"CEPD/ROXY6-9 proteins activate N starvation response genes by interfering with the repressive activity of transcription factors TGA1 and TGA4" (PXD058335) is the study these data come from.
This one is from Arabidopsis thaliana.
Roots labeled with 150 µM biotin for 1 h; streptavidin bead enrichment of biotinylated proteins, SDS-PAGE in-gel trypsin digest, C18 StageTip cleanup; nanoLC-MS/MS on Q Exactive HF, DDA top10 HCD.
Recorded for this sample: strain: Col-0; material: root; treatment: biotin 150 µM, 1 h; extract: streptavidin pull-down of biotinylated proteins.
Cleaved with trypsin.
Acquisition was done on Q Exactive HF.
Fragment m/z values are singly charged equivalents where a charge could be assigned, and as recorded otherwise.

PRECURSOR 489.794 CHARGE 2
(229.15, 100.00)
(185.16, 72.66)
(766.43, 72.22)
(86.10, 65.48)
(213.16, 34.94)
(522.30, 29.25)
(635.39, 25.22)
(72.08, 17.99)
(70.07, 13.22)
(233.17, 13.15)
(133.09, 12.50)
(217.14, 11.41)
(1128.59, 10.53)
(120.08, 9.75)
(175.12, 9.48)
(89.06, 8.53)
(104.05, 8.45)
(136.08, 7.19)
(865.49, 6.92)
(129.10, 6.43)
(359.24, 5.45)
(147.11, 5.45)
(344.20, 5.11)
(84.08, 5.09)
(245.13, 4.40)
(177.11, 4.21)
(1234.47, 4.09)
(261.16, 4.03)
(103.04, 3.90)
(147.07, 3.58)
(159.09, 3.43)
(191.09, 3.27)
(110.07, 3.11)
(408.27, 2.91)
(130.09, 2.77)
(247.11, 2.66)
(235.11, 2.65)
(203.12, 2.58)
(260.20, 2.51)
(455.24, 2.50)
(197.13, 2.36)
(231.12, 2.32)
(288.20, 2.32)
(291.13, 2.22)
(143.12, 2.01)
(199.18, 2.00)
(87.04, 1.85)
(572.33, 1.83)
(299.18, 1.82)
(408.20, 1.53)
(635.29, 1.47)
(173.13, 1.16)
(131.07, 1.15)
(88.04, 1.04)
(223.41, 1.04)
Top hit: LVMLYALR, secure
Formula: C46H79N11O10S | Calculated mass: 977.5732 Da | Matched intensity: 61% | Backbone bonds with an ion: 7 of 7 | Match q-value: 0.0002 | Source protein: Vacuolar protein sorting-associated protein 45 homolog (VPS45, O49048) | Position in protein: 396-403 | Species: Arabidopsis thaliana
Explained peaks: 72.08 -> imm(V) | 86.10 -> imm(L/I) | 104.05 -> imm(M) | 136.08 -> imm(Y) | 175.12 -> y1 | 185.16 -> a2 | 203.12 -> int. VM-CO | 213.16 -> b2 | 217.14 -> int. ML-CO | 231.12 -> int. VM | 235.11 -> int. YA | 245.13 -> int. ML | 288.20 -> y2 | 344.20 -> b3 | 359.24 -> y3 | 408.20 -> int. MLY | 522.30 -> y4 | 635.39 -> y5 | 766.43 -> y6 | 865.49 -> y7